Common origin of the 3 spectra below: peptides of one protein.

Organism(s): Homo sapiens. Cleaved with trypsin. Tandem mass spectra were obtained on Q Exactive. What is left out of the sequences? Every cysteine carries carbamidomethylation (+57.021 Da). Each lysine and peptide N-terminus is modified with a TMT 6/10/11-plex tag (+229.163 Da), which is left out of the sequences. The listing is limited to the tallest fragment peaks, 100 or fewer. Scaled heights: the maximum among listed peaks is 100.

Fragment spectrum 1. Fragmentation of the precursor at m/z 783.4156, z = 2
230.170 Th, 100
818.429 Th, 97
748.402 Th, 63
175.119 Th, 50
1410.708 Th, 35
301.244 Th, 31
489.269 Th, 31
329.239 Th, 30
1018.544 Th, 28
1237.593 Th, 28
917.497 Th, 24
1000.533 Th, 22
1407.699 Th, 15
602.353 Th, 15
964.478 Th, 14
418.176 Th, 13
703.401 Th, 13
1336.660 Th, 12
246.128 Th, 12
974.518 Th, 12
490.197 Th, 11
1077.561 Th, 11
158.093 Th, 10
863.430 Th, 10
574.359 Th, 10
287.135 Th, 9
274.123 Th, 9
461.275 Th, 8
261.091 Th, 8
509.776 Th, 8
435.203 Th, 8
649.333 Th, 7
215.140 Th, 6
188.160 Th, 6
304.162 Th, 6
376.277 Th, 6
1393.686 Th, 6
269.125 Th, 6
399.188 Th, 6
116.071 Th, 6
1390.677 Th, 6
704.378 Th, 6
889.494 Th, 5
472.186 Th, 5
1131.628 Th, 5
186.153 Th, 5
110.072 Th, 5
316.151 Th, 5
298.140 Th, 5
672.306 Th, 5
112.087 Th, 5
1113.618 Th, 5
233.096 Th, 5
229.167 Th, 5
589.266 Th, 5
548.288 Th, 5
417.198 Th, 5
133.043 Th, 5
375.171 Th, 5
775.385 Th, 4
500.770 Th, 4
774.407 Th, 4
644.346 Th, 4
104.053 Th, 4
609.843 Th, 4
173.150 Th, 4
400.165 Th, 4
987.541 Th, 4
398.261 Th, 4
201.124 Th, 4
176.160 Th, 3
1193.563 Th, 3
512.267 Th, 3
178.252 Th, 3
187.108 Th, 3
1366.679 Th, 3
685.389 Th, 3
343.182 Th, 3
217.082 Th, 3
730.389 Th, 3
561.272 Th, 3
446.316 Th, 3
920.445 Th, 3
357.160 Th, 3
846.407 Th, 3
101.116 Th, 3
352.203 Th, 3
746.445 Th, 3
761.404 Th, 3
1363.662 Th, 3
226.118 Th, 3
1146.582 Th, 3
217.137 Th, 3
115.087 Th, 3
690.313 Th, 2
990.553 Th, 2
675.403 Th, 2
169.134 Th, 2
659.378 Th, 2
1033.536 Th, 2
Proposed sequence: VCLTDVTIMER [almost certain, 99%]
Peaks accounted for: 175.119 y1; 304.162 y2; 435.203 y3; 548.288 y4; 649.333 y5; 748.402 y6; 863.430 y7; 964.478 y8; 1077.561 y9; 1237.593 y10; 329.239 b1; 489.269 b2; 602.353 b3; 703.401 b4; 818.429 b5; 917.497 b6; 1018.544 b7; 1131.628 b8; 158.093 y1-NH3; 287.135 y2-NH3; 418.176 y3-NH3; 730.389 y6-H2O; 846.407 y7-NH3; 685.389 b4-H2O; 1000.533 b7-H2O; 1113.618 b8-H2O; 301.244 a1; 461.275 a2; 574.359 a3; 675.403 a4; 990.553 a7; 774.407 prec-H2O++; 201.124 int(VT); 215.140 int(LT); 217.082 int(TD); 233.096 int(ME-CO); 246.128 int(CL-CO); 261.091 int(ME); 274.123 int(CL); 298.140 int(TDV-H2O); 316.151 int(TDV); 357.160 int(CLT-H2O); 375.171 int(CLT); 417.198 int(TDVT); 490.197 int(CLTD); 104.053 imm. M; 112.087 imm. R-NH3; 133.043 imm. C(cam); 230.170 whole tag

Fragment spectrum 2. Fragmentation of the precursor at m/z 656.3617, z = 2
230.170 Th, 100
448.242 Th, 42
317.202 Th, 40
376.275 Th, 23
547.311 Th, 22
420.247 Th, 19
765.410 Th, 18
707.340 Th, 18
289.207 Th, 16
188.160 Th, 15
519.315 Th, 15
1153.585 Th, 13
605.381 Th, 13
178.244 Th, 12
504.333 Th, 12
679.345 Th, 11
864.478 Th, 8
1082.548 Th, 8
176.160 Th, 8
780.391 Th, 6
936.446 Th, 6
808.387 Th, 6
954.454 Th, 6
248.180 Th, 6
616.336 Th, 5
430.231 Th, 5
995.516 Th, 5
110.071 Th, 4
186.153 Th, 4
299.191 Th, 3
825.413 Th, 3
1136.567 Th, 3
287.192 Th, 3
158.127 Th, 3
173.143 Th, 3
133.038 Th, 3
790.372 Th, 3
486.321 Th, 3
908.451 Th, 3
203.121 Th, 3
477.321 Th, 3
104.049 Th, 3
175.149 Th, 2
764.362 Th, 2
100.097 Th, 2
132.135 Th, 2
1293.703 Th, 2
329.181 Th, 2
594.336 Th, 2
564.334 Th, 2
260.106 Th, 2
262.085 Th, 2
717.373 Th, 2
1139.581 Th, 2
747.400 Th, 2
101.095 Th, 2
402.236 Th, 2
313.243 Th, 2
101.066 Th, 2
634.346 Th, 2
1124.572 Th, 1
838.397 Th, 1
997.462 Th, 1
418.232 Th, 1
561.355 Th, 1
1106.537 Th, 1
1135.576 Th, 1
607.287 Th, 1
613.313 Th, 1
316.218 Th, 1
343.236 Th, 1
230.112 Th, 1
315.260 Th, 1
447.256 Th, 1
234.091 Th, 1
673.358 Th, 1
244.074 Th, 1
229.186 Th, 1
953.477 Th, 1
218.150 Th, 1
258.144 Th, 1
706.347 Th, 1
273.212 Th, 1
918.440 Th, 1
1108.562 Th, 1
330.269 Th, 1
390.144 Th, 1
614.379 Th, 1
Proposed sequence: SMVCTQK [almost certain, 99%]
Peaks accounted for: 376.275 y1; 504.333 y2; 605.381 y3; 765.410 y4; 864.478 y5; 995.516 y6; 317.202 b1; 448.242 b2; 547.311 b3; 707.340 b4; 808.387 b5; 936.446 b6; 486.321 y2-H2O; 747.400 y4-H2O; 430.231 b2-H2O; 790.372 b5-H2O; 918.440 b6-H2O; 289.207 a1; 420.247 a2; 519.315 a3; 679.345 a4; 780.391 a5; 908.451 a6; 230.112 int(TQ); 234.091 int(CT-CO); 244.074 int(CT-H2O); 260.106 int(VC); 262.085 int(CT); 390.144 int(CTQ); 230.170 whole tag

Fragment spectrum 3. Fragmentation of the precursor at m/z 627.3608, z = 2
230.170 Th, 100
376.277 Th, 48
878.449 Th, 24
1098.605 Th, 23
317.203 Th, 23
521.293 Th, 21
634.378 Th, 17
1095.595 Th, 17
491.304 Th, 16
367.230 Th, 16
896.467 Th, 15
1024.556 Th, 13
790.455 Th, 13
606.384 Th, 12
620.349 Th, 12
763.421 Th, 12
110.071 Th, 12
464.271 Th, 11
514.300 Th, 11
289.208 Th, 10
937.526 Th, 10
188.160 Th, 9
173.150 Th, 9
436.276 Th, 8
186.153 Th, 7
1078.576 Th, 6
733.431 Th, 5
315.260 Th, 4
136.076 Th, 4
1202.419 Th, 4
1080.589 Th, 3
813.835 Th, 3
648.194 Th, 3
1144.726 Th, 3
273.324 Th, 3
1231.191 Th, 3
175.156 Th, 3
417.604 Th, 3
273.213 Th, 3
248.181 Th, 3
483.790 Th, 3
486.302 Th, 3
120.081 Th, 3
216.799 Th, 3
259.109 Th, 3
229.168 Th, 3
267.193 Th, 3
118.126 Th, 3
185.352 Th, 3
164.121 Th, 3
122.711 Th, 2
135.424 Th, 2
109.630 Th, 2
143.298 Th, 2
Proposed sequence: SFGIEDK [almost certain, 99%]
Peaks accounted for: 376.277 y1; 491.304 y2; 620.349 y3; 733.431 y4; 790.455 y5; 937.526 y6; 317.203 b1; 464.271 b2; 521.293 b3; 634.378 b4; 763.421 b5; 878.449 b6; 289.208 a1; 436.276 a2; 606.384 a4; 120.081 imm. F; 230.170 whole tag

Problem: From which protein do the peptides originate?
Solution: DNA repair protein RAD50 (RAD50, Q92878).

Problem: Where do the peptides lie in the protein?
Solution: SFGIEDK (14-20), SMVCTQK (99-105), VCLTDVTIMER (787-797).

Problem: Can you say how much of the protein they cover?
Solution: 25/1312 residues (2%).